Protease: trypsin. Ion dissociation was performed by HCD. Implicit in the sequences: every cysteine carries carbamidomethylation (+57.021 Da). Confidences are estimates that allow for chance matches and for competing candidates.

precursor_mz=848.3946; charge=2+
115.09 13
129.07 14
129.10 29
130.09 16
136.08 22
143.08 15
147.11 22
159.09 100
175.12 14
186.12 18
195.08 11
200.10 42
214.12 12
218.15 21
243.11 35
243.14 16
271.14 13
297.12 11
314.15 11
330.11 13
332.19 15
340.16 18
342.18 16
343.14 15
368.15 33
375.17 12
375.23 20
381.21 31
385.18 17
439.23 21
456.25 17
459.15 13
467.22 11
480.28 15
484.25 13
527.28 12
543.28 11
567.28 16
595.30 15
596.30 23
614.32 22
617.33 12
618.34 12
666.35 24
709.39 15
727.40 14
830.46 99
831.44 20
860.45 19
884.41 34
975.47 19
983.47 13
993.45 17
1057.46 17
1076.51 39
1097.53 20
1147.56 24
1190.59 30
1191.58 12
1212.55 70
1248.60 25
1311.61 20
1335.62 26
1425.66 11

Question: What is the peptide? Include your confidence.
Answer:
  SSWSTATDDELQDIK [99%]

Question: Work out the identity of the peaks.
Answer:
  147.11 y1
  375.23 y3
  860.45 y7
  975.47 y8
  1076.51 y9
  1147.56 y10
  1248.60 y11
  1335.62 y12
  129.10 y1-H2O
  130.09 y1-NH3
  727.40 y6-H2O
  343.14 b3-H2O
  159.09 W immonium

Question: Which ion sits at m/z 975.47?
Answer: The ion observed at m/z 975.47 is y8. It represents the last 8 residues (DDELQDIK), charge 1+.

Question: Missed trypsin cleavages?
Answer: No missed cleavages.

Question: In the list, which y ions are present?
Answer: y1, y3, y7, y8, y9, y10, y11 and y12.